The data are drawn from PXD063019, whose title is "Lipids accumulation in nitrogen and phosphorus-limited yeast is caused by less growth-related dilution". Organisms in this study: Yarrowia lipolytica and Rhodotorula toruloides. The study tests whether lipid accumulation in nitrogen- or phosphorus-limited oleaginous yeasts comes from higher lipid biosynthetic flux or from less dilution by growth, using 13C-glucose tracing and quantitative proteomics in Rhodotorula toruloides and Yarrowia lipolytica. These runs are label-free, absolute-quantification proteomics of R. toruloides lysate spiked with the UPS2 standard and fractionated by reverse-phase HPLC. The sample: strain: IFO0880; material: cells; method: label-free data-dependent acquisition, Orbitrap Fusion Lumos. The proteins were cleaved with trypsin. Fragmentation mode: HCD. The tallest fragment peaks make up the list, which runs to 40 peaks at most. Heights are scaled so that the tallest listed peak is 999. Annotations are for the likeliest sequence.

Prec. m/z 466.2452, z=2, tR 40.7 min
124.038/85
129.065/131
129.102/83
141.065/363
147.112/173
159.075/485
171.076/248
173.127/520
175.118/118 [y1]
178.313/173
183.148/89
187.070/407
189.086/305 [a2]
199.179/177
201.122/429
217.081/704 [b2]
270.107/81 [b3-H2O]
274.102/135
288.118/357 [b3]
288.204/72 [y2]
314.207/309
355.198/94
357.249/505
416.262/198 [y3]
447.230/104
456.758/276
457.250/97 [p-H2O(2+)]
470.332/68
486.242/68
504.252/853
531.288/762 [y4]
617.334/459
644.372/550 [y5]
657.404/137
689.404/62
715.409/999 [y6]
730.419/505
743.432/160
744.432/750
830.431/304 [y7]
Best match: TDALDQLR
Assignment confidence: 99%
Modified residues: none; Elemental formula: C38H66N12O15; Theoretical neutral mass: 930.4771 Da; Error: -1.3 ppm; Backbone bonds with an ion: 7 of 7; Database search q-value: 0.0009; Source protein: BY PROTMAP: gi|472587622|gb|EMS25118.1| kinesin family member 4/7/21/27 [Rhodosporidium toruloides NP11] gi|647398671|emb|CDR42794.1| RHTO0S07e04192g1_1 [Rhodosporidium toruloides] (FGENESH: predicted gene_7.112, A0A0K3CKY8); Taxon: Rhodotorula toruloides; Precursor neutral mass: 930.476 Da